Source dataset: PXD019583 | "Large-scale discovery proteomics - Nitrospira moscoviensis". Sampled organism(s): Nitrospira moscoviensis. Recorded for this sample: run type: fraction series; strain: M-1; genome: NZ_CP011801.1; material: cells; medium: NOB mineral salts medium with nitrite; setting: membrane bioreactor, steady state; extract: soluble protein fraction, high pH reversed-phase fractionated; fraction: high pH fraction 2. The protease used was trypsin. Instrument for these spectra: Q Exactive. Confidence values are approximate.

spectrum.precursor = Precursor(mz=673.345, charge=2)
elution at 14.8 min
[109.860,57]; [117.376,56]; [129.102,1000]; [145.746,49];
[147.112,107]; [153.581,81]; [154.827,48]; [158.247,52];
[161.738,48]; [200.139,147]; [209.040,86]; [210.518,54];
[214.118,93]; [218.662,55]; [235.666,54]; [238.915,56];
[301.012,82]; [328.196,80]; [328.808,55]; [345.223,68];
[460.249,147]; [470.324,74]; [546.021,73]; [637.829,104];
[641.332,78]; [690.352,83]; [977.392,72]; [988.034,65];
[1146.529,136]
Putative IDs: {"AKGEAAQMVNQAK": 0.90}
Theoretical neutral mass: 1344.6820 Da; Intensity explained: 53%; Bonds covered: 5 of 12; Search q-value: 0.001; Neutral mass: 1344.675 Da
What each peak is: y1 +K (147.112), y4 +NQA (460.249), y6 +MV (690.352), y12++ (637.829), b2 +AK (200.139), y1-H2O (129.102), y3-H2O (328.196)